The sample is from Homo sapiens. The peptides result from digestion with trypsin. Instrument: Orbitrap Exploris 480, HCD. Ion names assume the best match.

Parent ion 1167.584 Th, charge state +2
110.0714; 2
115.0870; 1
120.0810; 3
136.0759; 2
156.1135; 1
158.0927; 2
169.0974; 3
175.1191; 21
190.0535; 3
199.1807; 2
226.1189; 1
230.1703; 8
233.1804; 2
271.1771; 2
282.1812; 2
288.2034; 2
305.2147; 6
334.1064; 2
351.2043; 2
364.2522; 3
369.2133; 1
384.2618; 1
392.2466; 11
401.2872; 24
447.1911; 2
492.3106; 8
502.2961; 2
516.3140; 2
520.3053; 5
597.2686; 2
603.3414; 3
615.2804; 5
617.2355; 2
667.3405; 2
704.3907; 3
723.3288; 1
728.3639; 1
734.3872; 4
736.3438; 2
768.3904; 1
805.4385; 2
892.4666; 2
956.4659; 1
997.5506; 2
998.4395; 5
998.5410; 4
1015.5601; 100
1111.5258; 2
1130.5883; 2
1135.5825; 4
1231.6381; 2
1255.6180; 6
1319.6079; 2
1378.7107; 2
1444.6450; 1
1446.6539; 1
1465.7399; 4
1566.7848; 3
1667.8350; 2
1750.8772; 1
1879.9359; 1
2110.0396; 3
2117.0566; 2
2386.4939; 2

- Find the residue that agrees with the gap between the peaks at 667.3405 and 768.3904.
  Gap 101.0499: threonine (T), residue mass 101.0477.

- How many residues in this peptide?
  A total of 18 residues.

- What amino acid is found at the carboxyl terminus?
  Arginine, R.

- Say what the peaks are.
  120.0810 is imm F; 158.0927 is y1-NH3+; 169.0974 is int(PA); 175.1191 is y1+; 271.1771 is y2-NH3+; 282.1812 is int(PAI); 288.2034 is y2+; 305.2147 is whole tag; 334.1064 is int(SMD); 364.2522 is a1+; 369.2133 is int(PAIS); 384.2618 is y3-NH3+; 392.2466 is b1+; 401.2872 is y3+; 447.1911 is int(ISMD); 492.3106 is a2+; 502.2961 is b2-H2O+; 516.3140 is y4+; 520.3053 is b2+; 603.3414 is b3-CH4SO+; 615.2804 is int(PAISMD); 667.3405 is b3+; 704.3907 is b4-CH4SO+; 734.3872 is y6+; 768.3904 is b4+; 805.4385 is b5-CH4SO+; 892.4666 is b6-CH4SO+; 956.4659 is b6+; 997.5506 is y9-H2O+; 998.5410 is y9-NH3+; 1015.5601 is y9+; 1130.5883 is y10+; 1135.5825 is precursor-CH4SO++; 1231.6381 is y11+; 1255.6180 is b9-CH4SO+; 1319.6079 is b9+; 1378.7107 is y12+; 1465.7399 is y13+; 1566.7848 is y14+; 1667.8350 is y15+; 1750.8772 is y16-CH4SO+

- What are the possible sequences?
  [TMTpro]-SQM[Oxidation]TTSFTDPAISMDLLR
Match probability: 99%

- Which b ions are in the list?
  b1, b2, b3, b4, b6 and b9.